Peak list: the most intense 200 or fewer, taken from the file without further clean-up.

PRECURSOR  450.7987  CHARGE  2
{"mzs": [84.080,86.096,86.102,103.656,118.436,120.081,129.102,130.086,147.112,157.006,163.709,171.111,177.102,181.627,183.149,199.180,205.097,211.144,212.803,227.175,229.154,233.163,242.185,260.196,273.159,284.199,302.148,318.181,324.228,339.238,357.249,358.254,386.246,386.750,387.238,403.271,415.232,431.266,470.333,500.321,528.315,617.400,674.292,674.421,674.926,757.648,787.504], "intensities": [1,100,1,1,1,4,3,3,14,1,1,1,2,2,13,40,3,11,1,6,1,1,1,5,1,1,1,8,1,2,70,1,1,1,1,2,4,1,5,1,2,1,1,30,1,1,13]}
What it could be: {"ILGFIPIK": 0.99}
Modified residues: none
Calculated mass: 899.5844 Da
Share of listed intensity explained: 95%
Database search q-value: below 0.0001
Neutral mass: 899.583 Da
Labelled peaks:
86.10  L/I immonium
357.25  y3
199.18  a2
674.42  y6
147.11  y1
183.15  int IP-CO
787.50  y7
211.14  int IP
318.18  int LGF
227.18  b2
470.33  y4
260.20  y2
120.08  F immonium
415.23  int GFIP
129.10  y1-H2O
130.09  y1-NH3
205.10  int GF
339.24  y3-H2O
403.27  a4
177.10  int GF-CO
84.08  K-NH3 immonium
431.27  b4
324.23  int IPI
617.40  y5
358.25  y3 isotope
242.19  y2-H2O
284.20  b3
171.11  int LG

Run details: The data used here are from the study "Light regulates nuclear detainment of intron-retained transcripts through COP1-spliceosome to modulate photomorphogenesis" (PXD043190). The sample comes from Arabidopsis thaliana. The sample: genotype: DCS2 overexpression (YFP tag); treatment: immunoprecipitation bait DCS2 (YFP tag). Protease for the digest: trypsin. The peptide ions were fragmented by HCD; the mass spectrometer was Orbitrap Fusion.